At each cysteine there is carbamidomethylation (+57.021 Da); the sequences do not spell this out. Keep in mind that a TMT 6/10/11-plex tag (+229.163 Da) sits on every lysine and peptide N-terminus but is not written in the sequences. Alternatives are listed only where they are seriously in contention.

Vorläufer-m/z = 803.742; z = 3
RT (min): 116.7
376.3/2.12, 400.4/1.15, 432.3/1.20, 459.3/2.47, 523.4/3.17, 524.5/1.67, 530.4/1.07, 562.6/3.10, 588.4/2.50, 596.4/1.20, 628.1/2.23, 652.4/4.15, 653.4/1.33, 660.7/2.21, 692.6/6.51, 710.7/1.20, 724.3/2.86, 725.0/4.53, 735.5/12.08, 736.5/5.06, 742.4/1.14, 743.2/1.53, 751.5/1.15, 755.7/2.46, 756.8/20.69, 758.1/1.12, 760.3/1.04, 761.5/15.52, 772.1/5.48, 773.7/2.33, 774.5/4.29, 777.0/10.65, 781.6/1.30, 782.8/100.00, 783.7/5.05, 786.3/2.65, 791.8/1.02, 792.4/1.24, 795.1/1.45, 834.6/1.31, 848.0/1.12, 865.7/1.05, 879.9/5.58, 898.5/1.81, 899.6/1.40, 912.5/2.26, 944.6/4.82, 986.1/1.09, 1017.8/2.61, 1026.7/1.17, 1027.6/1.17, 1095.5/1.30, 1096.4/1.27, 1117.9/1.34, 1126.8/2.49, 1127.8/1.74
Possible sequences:
1. KM[+15.9949]EMEMEQVFEM[+15.9949]K	0.75
2. KMEM[+15.9949]EMEQVFEM[+15.9949]K	0.15
3. KMEMEM[+15.9949]EQVFEM[+15.9949]K	0.05
The fragments leave the site open.
Protein's organism: Homo sapiens
Assignments for the first candidate: 376.3 y1 | 523.4 y2 | 628.1 b6²⁺ | 652.4 y3 | 653.4 y3 13C | 692.6 b7²⁺ | 756.8 b8²⁺

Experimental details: Taxon: Homo sapiens. Conditions of this sample: run type: fraction series; strain: Jurkat; material: cells; health: T-cell acute lymphoblastic leukemia cell line; time: 4 hours; tmt channels: vehicle (DMSO) x3, ALV1 1 µM, ALV2 1 µM; fraction: 24. Cleavage enzyme: trypsin. Acquired on Orbitrap Fusion Lumos with CID. MS2 resolution: low (0.5 m/z tolerance).